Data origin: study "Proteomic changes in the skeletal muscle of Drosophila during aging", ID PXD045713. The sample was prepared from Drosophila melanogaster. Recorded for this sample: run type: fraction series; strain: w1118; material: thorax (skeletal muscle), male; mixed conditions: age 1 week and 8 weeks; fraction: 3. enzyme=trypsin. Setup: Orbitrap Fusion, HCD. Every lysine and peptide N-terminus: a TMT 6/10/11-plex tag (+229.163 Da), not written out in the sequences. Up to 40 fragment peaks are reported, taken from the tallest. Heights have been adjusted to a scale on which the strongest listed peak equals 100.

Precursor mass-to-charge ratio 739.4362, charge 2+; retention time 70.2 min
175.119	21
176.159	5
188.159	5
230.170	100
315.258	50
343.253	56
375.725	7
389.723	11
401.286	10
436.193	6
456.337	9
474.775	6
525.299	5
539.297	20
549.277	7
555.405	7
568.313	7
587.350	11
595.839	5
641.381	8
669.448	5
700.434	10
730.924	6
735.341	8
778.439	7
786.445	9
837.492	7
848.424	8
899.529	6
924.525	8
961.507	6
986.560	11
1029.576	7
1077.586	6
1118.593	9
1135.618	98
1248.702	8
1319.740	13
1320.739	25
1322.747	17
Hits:
#1 LPNSHLGELLR, probability 99%
Modifications: only the fixed ones
Calculated mass: 1476.8616 Da
Explained intensity: 74%
Source protein: OCIA domain-containing protein 1 (asrij, Q9W1X9)
Organism: Drosophila melanogaster
Fragment assignments:
| m/z | ion |
|---|---|
| 175.119 | y1 |
| 230.170 | cleaved tag |
| 315.258 | a1 |
| 343.253 | b1 |
| 389.723 | b5++ |
| 401.286 | y3 |
| 436.193 | internal PNSH |
| 474.775 | b7++ |
| 539.297 | b8++ |
| 549.277 | internal PNSHL |
| 568.313 | y10++ |
| 587.350 | y5 |
| 595.839 | b9++ |
| 641.381 | b4 |
| 700.434 | y6 |
| 730.924 | prec-NH3++ |
| 778.439 | b5 |
| 837.492 | y7 |
| 924.525 | y8 |
| 1077.586 | b8 |
| 1118.593 | y10-NH3 |
| 1135.618 | y10 |